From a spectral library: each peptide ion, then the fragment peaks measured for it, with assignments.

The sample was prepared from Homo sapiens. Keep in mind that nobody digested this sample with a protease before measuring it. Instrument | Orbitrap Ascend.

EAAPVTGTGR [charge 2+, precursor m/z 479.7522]
110.071[2]
112.051[3]
127.087[2]
129.102[2]
136.062[2]
141.102[2] internal-AP-CO
142.086[1]
155.082[4]
161.092[1]
169.097[2] internal-AP
169.134[13] internal-PV-CO
173.092[6] a2
175.119[6] y1
183.076[4] b2-H2O
187.108[43]
193.967[1]
197.129[4] internal-PV
201.087[5] b2
215.103[7]
226.119[2]
235.119[1]
254.113[1] b3-H2O
272.125[2] b3
298.177[2] internal-PVT
302.135[2]
303.215[2]
329.703[3]
330.141[1]
333.188[1] y3
347.668[1]
351.167[1] b4-H2O
364.708[1]
373.189[1]
373.220[25]
390.210[10] y4
413.749[1]
416.298[3]
421.207[1]
422.240[2]
422.753[7]
427.745[2]
440.755[2]
447.234[1]
450.236[1] b5-H2O
487.335[4]
491.258[41] y5
590.326[12] y6
597.350[1]
601.379[3]
641.375[1]
644.385[3]
658.399[14]
669.367[7] y7-H2O
670.409[2]
686.309[1]
687.378[100] y7
698.400[1]
728.404[6]
745.432[70]
758.416[17] y8
770.427[1]
820.400[2]
847.616[1]
941.515[8]
Probability correct: 99%

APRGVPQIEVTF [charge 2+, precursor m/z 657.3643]
119.049[1]
120.081[5] imm. F
135.034[2]
136.076[8]
138.055[2]
165.055[2]
166.086[2] y1
173.128[2]
182.081[3]
183.149[2]
201.123[4]
204.087[1]
215.139[1]
226.118[3]
243.134[2]
267.134[9] y2
274.092[3]
308.197[2]
387.732[1]
405.251[2]
421.280[2]
439.250[1]
460.768[2]
471.301[1]
474.728[1]
481.289[5] b5
487.228[2]
490.279[3]
490.339[1]
518.335[7]
524.300[4] b10 2+
524.799[7]
552.307[2]
553.841[8]
566.307[2] b11-NH3 2+
574.830[5] b11 2+
575.317[4]
586.293[1]
603.422[1]
621.852[2] y11 2+
625.596[1]
631.419[38]
639.337[1]
706.400[20] b7
728.471[38]
757.421[1]
791.489[3] a8
819.485[14] b8
825.523[8]
833.440[2] y7
854.484[24]
880.518[3]
920.526[3] a9
934.508[3]
948.527[53] b9
951.538[48]
954.529[2]
1015.499[1]
1019.603[4] a10
1032.533[8]
1047.590[21] b10
1145.637[14] y10
1312.673[100]
1339.747[9]
Probability correct: 98%

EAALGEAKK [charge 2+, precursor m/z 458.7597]
110.071[3]
117.846[2]
129.102[13] y1-H2O
130.087[5] y1-NH3
141.767[2]
147.113[5] y1
149.045[3]
155.082[7]
157.134[3]
159.112[2]
169.113[2]
173.093[11] a2
183.077[6] b2-H2O
200.139[6] internal-AK
201.087[6] b2
221.085[6]
223.183[2]
225.043[2]
226.120[3]
232.126[2]
243.219[2]
254.114[3] b3-H2O
258.109[4] internal-GEA
272.126[3] b3
275.208[5] y2
276.933[2]
281.052[5]
289.118[2]
299.062[2]
323.200[9] y6 2+
339.202[4]
346.245[7] y3
359.221[2]
367.198[4] b4-H2O
394.236[3] y8 2+
475.288[3] y4
532.309[71] y5
541.505[2]
551.499[2]
610.687[3]
627.384[4] y6-H2O
645.393[31] y6
698.205[3]
716.430[42] y7
787.469[6] y8
898.500[100]
916.507[24] prec
Probability correct: 99%